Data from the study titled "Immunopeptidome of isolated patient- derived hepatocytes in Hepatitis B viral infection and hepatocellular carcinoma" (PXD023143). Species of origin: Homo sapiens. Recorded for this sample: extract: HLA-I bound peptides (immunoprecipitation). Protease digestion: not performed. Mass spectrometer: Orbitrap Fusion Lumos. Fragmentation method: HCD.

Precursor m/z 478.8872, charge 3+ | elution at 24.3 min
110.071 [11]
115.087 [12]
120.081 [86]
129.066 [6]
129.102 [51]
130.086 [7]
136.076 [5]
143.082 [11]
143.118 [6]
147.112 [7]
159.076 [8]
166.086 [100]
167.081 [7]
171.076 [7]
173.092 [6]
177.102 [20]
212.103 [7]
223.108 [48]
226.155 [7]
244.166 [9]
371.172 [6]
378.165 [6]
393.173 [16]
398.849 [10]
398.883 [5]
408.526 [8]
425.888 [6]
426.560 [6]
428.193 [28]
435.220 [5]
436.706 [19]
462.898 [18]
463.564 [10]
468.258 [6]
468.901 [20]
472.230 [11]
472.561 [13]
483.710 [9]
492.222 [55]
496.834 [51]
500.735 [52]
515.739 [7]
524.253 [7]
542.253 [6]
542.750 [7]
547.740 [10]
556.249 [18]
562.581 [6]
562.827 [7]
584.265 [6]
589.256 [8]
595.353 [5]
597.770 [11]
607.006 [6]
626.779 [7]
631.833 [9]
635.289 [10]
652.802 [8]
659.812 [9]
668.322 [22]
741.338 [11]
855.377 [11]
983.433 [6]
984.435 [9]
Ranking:
* KQM(+15.99)EHANQQTGF [99%]
Modified residues: oxidation on M3
Error: +2.8 ppm
Share of listed intensity explained: 44%
Protein match: G protein pathway suppressor 2 (GPS2, Q13227)
Protein positions: 254-265
Protein's organism: Homo sapiens
What each peak is:
ion	m/z
imm H	110.071
b2-H2O^2	120.081
internal TG	159.076
y1	166.086
y2	223.108
b6^2	371.172
b7^2	428.193
b8-NH3^2	483.710
b8^2	492.222
b9-NH3^2	547.740
b9^2	556.249
b10-H2O^2	597.770
b11-NH3^2	626.779
b11^2	635.289
b6	741.338
b7	855.377
b8	983.433